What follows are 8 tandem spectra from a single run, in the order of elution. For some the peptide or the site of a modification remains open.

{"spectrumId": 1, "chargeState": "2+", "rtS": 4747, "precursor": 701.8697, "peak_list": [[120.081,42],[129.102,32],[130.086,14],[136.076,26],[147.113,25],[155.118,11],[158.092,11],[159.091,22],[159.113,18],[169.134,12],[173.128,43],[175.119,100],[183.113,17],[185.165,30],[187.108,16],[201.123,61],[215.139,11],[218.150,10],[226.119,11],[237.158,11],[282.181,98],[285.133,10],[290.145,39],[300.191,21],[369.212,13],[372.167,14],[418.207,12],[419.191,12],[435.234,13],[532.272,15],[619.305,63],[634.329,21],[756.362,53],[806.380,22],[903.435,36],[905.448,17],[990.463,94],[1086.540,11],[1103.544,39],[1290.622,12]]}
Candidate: LSVISFHSLEDR 0.99
Bond coverage: 10 of 11
Neutral mass: 1401.725 Da
What each peak is: imm. F = 120.081 | y_1-NH3 = 158.092 | internal SV-CO = 159.113 | a_2 = 173.128 | y_1 = 175.119 | b_2-H2O = 183.113 | internal SV = 187.108 | b_2 = 201.123 | b_3-H2O = 282.181 | internal FH = 285.133 | y_2 = 290.145 | b_3 = 300.191 | internal SFH = 372.167 | y_3 = 419.191 | y_4 = 532.272 | y_5 = 619.305 | y_6 = 756.362 | y_7 = 903.435 | y_8 = 990.463 | y_9 = 1103.544

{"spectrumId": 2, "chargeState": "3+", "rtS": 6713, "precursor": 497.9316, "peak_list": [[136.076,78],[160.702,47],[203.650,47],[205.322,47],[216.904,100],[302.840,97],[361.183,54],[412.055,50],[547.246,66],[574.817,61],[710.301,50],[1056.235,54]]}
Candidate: SANIALVLYADGER 0.60; alternatively another sequence or form 0.40
Neutral mass: 1490.773 Da
What each peak is: imm. Y = 136.076 | y_3 = 361.183 | y_5 = 547.246 | y_6 = 710.301

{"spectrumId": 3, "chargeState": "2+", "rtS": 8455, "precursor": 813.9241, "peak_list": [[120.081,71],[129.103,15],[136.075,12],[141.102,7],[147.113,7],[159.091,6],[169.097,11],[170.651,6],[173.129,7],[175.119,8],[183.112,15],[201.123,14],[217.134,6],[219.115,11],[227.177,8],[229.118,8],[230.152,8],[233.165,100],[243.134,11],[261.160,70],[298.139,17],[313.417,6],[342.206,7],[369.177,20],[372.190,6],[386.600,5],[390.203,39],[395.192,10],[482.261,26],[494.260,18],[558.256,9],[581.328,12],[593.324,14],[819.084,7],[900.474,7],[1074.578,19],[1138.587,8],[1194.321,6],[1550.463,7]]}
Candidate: FLEVPAEALVYTM[Oxidation]K 0.90
Bond coverage: 6 of 13
Neutral mass: 1625.834 Da
What each peak is: imm. F = 120.081 | y_1-H2O = 129.103 | imm. Y = 136.075 | internal PA-CO = 141.102 | y_1 = 147.113 | internal PA = 169.097 | internal EV-CO = 201.123 | internal EV = 229.118 | y_2-CH4SO = 230.152 | a_2 = 233.165 | internal LE = 243.134 | b_2 = 261.160 | internal PAE = 298.139 | internal PAEA = 369.177 | b_3-H2O = 372.190 | b_3 = 390.203 | y_3 = 395.192 | internal PAEAL = 482.261 | y_4-CH4SO = 494.260 | y_4 = 558.256 | internal PAEALV = 581.328 | y_10-CH4SO = 1074.578 | y_10 = 1138.587

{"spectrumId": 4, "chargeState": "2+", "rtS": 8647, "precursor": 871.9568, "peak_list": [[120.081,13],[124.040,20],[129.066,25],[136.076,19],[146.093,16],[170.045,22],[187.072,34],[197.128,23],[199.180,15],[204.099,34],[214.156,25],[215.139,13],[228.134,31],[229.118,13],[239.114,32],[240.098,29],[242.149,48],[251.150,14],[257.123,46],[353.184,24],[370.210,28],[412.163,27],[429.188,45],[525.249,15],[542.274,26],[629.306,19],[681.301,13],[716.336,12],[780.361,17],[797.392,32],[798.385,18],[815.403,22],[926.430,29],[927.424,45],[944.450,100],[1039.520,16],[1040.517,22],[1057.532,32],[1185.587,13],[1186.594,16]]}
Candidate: QYHLSSVEIQQILNA 0.99
Bond coverage: 9 of 14
Neutral mass: 1741.899 Da
What each peak is: imm. Y = 136.076 | y_2-NH3 = 187.072 | y_2 = 204.099 | internal IQ-CO = 214.156 | internal LN = 228.134 | internal VE = 229.118 | internal IQ = 242.149 | internal HL = 251.150 | internal QQ = 257.123 | internal IQQ = 370.210 | b_3-NH3 = 412.163 | b_3 = 429.188 | b_4-NH3 = 525.249 | b_4 = 542.274 | b_5 = 629.306 | b_6 = 716.336 | b_7-H2O = 797.392 | b_7-NH3 = 798.385 | b_7 = 815.403 | b_8-H2O = 926.430 | b_8-NH3 = 927.424 | b_8 = 944.450 | b_9-H2O = 1039.520 | b_9-NH3 = 1040.517 | b_9 = 1057.532 | b_10 = 1185.587 | b_10 13C = 1186.594

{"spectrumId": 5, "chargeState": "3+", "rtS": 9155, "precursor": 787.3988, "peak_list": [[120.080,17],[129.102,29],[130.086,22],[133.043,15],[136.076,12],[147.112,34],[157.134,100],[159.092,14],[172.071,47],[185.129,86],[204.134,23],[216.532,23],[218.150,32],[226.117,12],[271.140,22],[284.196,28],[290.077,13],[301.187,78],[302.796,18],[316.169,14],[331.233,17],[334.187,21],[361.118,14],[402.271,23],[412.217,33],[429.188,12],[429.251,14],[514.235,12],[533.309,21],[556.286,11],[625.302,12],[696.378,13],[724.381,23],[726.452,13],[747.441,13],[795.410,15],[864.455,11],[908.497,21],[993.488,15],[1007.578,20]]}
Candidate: AIVPVHYAGVAC[Carbamidomethyl]EMDTIMAIAK 0.90
Bond coverage: 9 of 21
Neutral mass: 2359.175 Da
What each peak is: y_1-H2O = 129.102 | y_1-NH3 = 130.086 | imm. C(cam) = 133.043 | imm. Y = 136.076 | y_1 = 147.112 | a_2 = 157.134 | b_2 = 185.129 | y_2 = 218.150 | b_3 = 284.196 | internal IMA = 316.169 | y_3 = 331.233 | internal PVH = 334.187 | internal AC[Carbamidomethyl]E = 361.118 | y_4 = 402.271 | internal HYAG = 429.188 | internal IMAI = 429.251 | y_5 = 533.309 | y_7 = 747.441 | b_9 = 908.497

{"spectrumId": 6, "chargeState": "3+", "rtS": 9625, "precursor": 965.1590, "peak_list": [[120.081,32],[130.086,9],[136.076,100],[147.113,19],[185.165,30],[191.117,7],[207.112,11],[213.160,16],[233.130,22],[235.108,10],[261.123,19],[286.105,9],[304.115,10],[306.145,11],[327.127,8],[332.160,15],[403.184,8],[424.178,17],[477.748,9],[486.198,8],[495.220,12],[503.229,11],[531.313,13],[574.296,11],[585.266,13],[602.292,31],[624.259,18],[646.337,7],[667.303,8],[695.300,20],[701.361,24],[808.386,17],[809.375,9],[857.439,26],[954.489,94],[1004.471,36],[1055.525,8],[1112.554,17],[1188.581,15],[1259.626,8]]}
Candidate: VIPYAGNVVTSDIAYAFGTPPNDAEAIK 0.90
Bond coverage: 8 of 27
Neutral mass: 2892.455 Da
What each peak is: imm. F = 120.081 | y_1-NH3 = 130.086 | imm. Y = 136.076 | y_1 = 147.113 | a_2 = 185.165 | internal YA-CO = 207.112 | b_2 = 213.160 | internal PY-CO = 233.130 | internal YA = 235.108 | internal PY = 261.123 | internal TSD-H2O = 286.105 | internal TSD = 304.115 | internal AYA = 306.145 | internal PND = 327.127 | internal PYA = 332.160 | internal VTSD = 403.184 | y_9²⁺ = 477.748 | internal PPNDA = 495.220 | y_5 = 531.313 | internal PYAGNV = 602.292 | internal PPNDAE = 624.259 | y_6 = 646.337 | y_8 = 857.439 | y_9 = 954.489 | y_11 = 1112.554 | y_12 = 1259.626

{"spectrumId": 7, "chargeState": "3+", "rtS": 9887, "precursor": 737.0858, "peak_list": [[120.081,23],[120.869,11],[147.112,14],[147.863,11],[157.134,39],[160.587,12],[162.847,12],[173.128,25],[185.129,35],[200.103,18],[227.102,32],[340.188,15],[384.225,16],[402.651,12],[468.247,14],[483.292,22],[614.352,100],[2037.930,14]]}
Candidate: AIAQVLDQGLSLSSVIPELQK 0.90
Bond coverage: 5 of 20
Neutral mass: 2208.236 Da
What each peak is: y_1 = 147.112 | a_2 = 157.134 | b_2 = 185.129 | internal AQ = 200.103 | internal PE = 227.102 | internal IPE = 340.188 | b_4 = 384.225 | internal PELQ = 468.247 | b_5 = 483.292 | y_5 = 614.352

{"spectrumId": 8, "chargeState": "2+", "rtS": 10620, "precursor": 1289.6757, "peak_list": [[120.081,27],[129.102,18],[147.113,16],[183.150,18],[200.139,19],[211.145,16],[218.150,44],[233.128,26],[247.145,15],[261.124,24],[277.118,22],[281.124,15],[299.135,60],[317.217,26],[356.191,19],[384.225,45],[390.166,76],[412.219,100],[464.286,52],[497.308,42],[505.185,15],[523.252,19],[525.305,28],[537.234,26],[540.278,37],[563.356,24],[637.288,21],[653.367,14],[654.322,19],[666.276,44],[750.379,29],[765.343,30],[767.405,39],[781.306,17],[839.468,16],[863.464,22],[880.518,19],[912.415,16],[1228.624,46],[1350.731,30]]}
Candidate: IPSNIQNLLELDPYEFEVFVAK 0.99
Bond coverage: 12 of 21
Neutral mass: 2577.337 Da
What each peak is: imm. F = 120.081 | y_1-H2O = 129.102 | y_1 = 147.113 | a_2 = 183.150 | y_2-H2O = 200.139 | b_2 = 211.145 | y_2 = 218.150 | internal PY-CO = 233.128 | internal VF = 247.145 | internal PY = 261.124 | internal EF = 277.118 | internal PSN-H2O = 281.124 | internal PSN = 299.135 | y_3 = 317.217 | internal NIQ = 356.191 | a_4 = 384.225 | internal PYE = 390.166 | b_4 = 412.219 | y_4 = 464.286 | a_5 = 497.308 | internal FEVF = 523.252 | b_5 = 525.305 | internal PYEF = 537.234 | internal PSNIQ = 540.278 | y_5 = 563.356 | b_6 = 653.367 | internal PSNIQN = 654.322 | internal PYEFE = 666.276 | b_7-NH3 = 750.379 | internal PYEFEV = 765.343 | b_7 = 767.405 | y_7 = 839.468 | b_8-NH3 = 863.464 | y_10 = 1228.624 | b_12 = 1350.731

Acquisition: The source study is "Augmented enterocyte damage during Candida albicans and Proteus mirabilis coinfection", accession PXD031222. The study's record names Candida albicans and Proteus mirabilis HI4320. Recorded for this sample: strain: HI4320; medium: KBM cell culture medium; treatment: none (unconditioned medium); time: 5 h. Proteolysis: trypsin. The spectra were recorded on Q Exactive HF.